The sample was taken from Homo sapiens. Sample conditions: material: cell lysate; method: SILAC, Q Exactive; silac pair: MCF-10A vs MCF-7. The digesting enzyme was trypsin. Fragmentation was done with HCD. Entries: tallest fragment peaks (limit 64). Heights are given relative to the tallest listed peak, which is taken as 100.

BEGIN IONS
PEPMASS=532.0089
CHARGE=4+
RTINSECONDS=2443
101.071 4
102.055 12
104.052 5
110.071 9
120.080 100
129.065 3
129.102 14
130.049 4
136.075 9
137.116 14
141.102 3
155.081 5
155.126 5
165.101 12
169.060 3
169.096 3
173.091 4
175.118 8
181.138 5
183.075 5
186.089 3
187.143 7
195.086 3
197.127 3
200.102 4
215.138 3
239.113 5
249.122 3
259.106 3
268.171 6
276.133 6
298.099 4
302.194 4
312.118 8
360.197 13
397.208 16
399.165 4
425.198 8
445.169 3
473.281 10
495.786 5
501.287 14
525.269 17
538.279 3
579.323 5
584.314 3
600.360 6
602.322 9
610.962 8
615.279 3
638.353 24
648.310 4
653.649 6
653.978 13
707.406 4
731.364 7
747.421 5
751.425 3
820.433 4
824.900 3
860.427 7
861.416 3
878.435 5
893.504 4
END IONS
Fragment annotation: 175.118 y1, 360.197 y3, 473.281 y4, 602.322 y5, 731.364 y6, 878.435 y7, 824.900 y13(2+), 860.427 y14(2+), 276.133 b2, 584.314 y5-H2O, 259.106 b2-NH3, 615.279 b10-NH3(2+), 101.071 immonium Q, 102.055 immonium E, 104.052 immonium M, 120.080 immonium F
Proposed peptides:
1. FQEAEERPKMFEELGQR selected as M+1 (0.90)
Molecular formula: C92H142N26O30S
Calculated monoisotopic mass: 2123.0106 Da
Backbone bonds with an ion: 9 of 16
Protein match: Heat shock protein 105 kDa (HSPH1, Q92598)
Position in protein: 706-722
Neutral mass: 2124.006 Da (M+1 peak)